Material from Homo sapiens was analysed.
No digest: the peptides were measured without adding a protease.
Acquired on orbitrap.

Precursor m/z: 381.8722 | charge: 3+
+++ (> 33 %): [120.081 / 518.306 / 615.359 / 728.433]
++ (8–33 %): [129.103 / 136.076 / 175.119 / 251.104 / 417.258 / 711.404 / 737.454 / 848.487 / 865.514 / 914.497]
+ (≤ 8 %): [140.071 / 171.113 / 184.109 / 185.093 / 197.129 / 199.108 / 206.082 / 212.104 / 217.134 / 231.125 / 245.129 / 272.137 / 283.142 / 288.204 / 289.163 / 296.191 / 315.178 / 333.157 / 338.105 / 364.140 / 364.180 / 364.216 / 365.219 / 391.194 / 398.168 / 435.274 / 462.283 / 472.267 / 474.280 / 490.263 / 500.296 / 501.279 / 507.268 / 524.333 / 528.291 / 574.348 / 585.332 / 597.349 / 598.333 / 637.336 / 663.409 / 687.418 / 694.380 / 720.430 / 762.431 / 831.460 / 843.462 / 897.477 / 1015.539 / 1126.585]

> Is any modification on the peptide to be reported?
No.

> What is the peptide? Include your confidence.
* QTADHRFLR, high, 99%

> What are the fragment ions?
175.12 = y1 +R, 288.20 = y2 +L, 435.27 = y3 +F, 296.19 = y4++ +R, 728.43 = y5 +H, 843.46 = y6 +D, 914.50 = y7 +A, 1015.54 = y8 +T, 574.35 = y4-NH3, 711.40 = y5-NH3, 897.48 = y7-NH3, 212.10 = b2-H2O, 283.14 = b3-H2O, 398.17 = b4-H2O, 120.08 = immonium F

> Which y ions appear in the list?
y1, y2, y3, y4, y5, y6, y7 and y8.

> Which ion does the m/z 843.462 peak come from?
m/z 843.462 is assigned as y6, that is, the last 6 residues (DHRFLR), charge 1+.

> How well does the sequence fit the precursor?
From the calculated m/z, 381.8721, an error of +0.2 ppm follows.